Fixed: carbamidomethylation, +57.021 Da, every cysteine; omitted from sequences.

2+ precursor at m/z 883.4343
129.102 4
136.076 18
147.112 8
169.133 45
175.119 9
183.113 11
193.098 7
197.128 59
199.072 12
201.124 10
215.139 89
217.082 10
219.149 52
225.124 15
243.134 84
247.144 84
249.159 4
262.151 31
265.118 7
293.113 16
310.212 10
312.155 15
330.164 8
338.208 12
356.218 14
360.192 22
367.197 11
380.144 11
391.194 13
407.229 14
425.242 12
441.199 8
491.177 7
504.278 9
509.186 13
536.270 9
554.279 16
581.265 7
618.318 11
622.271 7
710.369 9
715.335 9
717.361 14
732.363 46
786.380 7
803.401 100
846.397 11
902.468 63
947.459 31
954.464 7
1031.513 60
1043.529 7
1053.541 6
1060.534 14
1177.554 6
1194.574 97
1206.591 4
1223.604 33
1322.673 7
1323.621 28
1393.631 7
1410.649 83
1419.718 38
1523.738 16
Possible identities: {"EIISEYEVANNLESR": "99%"}
PTMs: none; Calculated monoisotopic mass: 1764.8530 Da; Bonds covered: 13 of 14; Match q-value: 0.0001; Organism: Helicobacter pylori; Stretches of unproven order: E1-I2
Peak assignments:
imm(Y): 136.08
y1: 175.12
int(IS-H2O): 183.11
int(SE-H2O): 199.07
int(IS): 201.12
a2: 215.14
int(SE): 217.08
b2-H2O: 225.12
b2: 243.13
y2: 262.15
int(EY-CO): 265.12
int(EY): 293.11
int(ISE-H2O): 312.16
int(ISE): 330.16
b3-H2O: 338.21
b3: 356.22
int(SEY): 380.14
y3: 391.19
b4-H2O: 425.24
y4: 504.28
int(SEYE): 509.19
b5-H2O: 554.28
y5: 618.32
y6-NH3: 715.34
y6: 732.36
y7-NH3: 786.38
y7: 803.40
y8: 902.47
y9: 1031.51
y10-NH3: 1177.55
y10: 1194.57
y11: 1323.62
y12-NH3: 1393.63
y12: 1410.65
y13: 1523.74
Likely interfering peptide: VFVPVYITENHVGYK/2 at m/z 882.97, with y1 147.11, b2 247.14, y3 367.20, y8 947.46, y10 1223.60, y11 1322.67, y12 1419.72

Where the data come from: The sample: organism: Helicobacter pylori. Proteolytic enzyme: trypsin.